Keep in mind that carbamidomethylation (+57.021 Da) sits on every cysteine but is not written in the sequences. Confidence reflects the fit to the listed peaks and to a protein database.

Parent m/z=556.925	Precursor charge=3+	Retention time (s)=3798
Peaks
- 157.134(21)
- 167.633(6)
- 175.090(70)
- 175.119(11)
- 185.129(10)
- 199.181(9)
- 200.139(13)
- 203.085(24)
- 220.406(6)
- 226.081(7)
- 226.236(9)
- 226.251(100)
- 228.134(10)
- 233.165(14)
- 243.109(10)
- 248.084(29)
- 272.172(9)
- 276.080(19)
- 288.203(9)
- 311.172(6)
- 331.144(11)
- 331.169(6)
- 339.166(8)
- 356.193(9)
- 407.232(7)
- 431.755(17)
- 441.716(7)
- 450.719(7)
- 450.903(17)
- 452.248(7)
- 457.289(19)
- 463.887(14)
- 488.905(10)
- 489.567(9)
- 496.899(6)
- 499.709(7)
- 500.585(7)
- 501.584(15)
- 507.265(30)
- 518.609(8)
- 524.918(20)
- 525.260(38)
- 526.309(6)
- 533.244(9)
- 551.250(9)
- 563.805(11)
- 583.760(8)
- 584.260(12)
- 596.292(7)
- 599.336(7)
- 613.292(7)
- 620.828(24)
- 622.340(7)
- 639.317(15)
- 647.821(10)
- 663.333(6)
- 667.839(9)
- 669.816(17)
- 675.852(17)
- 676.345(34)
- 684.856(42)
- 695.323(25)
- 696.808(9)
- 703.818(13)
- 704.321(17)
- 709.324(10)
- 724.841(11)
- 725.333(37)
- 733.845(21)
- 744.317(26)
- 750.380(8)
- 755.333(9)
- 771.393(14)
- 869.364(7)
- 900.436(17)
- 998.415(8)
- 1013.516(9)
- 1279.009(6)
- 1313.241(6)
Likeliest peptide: AMQNLIENMS[Phospho]PGRK [firm]
PTMs: phosphorylation on S10
Explained intensity: 38%
Measured neutral mass: 1667.753 Da
Fragment assignments: 457.29 is y4; 755.33 is y6; 869.36 is y7; 998.42 is y8; 499.71 is y8++; 669.82 is y11++; 733.85 is y12++; 489.57 is y12+++; 533.24 is y13+++; 203.09 is b2; 331.14 is b3; 526.31 is y5-H3PO4; 771.39 is y7-H3PO4; 900.44 is y8-H3PO4; 450.72 is y8-H3PO4++; 1013.52 is y9-H3PO4; 507.27 is y9-H3PO4++; 563.81 is y10-H3PO4++; 620.83 is y11-H3PO4++; 684.86 is y12-H3PO4++; 724.84 is y12-H2O++; 725.33 is y12-NH3++; 750.38 is y13-H3PO4++; 175.09 is a2; 551.25 is precursor-NH3+++; 356.19 is internal QNL

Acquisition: The origin of the sample is Arabidopsis thaliana. Recorded for this sample: strain: Col-0; genotype: wild type; material: root; treatment: abscisic acid (ABA); dose: 50 µM; time: 0 min; extract: phosphopeptide enrichment (HAMMOC). Digested with trypsin. Instrument: Q Exactive, HCD.